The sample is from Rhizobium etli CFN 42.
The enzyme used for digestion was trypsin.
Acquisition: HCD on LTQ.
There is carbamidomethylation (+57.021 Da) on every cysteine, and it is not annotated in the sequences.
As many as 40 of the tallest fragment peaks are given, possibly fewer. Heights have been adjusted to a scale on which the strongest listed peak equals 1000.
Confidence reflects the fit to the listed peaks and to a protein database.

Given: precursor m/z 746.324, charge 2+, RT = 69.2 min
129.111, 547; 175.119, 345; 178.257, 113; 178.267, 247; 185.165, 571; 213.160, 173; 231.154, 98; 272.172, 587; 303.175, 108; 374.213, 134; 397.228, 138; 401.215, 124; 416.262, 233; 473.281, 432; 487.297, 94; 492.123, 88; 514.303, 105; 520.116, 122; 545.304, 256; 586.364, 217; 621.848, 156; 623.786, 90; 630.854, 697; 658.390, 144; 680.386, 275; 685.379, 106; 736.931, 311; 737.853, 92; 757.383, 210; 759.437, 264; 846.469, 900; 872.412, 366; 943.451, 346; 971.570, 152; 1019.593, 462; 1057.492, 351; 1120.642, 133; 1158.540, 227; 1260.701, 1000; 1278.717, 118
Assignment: SDMTNADNELEPR, 99%
Chemical formula: C58H94N18O26S | Share of listed intensity explained: 24% | Bond coverage: 9 of 12 | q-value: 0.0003 | Measured neutral mass: 1490.633 Da
Annotated peaks: 175.119: y1 | 272.172: y2 | 401.215: y3 | 514.303: y4 | 757.383: y6 | 872.412: y7 | 943.451: y8 | 1057.492: y9 | 1158.540: y10